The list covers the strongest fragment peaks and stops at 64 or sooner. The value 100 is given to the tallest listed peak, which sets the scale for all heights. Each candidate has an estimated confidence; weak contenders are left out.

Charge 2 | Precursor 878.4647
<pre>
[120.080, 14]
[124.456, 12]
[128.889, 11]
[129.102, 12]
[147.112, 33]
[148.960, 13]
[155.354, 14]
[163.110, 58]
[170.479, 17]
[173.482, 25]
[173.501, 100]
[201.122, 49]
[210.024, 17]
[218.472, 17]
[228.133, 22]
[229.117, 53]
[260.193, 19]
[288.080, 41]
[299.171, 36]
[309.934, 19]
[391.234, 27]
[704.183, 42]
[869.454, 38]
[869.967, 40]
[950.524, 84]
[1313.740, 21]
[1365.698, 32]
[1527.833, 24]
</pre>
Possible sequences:
1) EVVDSYLPVILDMIK plus a sodium ion in place of a proton (+21.982 Da), site not determined, toss-up, 40%
2) none of these, toss-up, 60%
Precursor neutral mass: 1754.915 Da
Fragment ions:
mz,ion
129.102,y1-H2O
147.112,y1
201.122,a2
229.117,b2
260.193,y2
391.234,y3
869.454,precursor-H2O++
869.967,precursor-NH3++
950.524,y8
1313.740,y11
1365.698,b12
1527.833,y13

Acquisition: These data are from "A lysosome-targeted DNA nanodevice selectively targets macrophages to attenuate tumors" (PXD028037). This one is from Mus musculus. The digestion used trypsin. The spectra come from Orbitrap Fusion Lumos, and fragmentation was by HCD.